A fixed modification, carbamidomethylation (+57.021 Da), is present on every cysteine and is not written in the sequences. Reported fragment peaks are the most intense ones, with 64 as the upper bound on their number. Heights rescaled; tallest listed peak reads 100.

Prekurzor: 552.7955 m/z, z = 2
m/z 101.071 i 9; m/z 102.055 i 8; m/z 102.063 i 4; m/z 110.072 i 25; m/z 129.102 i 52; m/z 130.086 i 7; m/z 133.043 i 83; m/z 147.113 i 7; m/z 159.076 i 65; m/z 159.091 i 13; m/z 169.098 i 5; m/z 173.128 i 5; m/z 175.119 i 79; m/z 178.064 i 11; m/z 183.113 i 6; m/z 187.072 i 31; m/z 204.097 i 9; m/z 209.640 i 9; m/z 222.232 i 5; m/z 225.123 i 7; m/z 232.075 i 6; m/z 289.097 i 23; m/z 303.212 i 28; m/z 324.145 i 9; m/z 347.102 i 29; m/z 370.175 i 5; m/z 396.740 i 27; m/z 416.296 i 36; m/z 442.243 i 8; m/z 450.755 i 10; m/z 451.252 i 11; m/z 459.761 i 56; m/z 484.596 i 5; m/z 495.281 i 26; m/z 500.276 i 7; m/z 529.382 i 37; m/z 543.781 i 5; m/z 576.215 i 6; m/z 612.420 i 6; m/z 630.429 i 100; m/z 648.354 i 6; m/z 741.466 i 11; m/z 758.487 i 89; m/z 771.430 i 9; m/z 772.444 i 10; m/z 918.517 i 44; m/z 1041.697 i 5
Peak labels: 101.071 = immonium Q, 133.043 = immonium C(cam), 159.076 = a2, 175.119 = y1, 187.072 = b2, 232.075 = AC internal, 289.097 = CQ internal, 303.212 = y2, 347.102 = b3, 416.296 = y3, 450.755 = y7-H2O 2+, 451.252 = y7-NH3 2+, 459.761 = y7 2+, 495.281 = y8 2+, 529.382 = y4, 612.420 = y5-H2O, 630.429 = y5, 741.466 = y6-NH3, 758.487 = y6, 918.517 = y7
Suggested sequence: DACQTLLKR
Confidence in the match: 0.99
PTMs: only the fixed ones | Calculated monoisotopic mass: 1103.5757 Da | Explained intensity: 74% | Measured neutral mass: 1103.576 Da | Order not fixed by the main ion series: none

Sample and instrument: Organism: Homo sapiens. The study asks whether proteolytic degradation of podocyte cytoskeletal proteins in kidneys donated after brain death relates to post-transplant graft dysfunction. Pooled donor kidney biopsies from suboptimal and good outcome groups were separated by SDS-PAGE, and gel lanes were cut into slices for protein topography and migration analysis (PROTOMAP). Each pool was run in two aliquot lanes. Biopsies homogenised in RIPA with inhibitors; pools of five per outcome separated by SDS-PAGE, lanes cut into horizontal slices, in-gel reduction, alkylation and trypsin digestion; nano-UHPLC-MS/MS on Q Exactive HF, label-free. Conditions of this sample: run type: fraction series; material: kidney cortex biopsy, pooled; fraction: gel slice 06. Proteins were proteolysed with trypsin. Instrument = Q Exactive HF.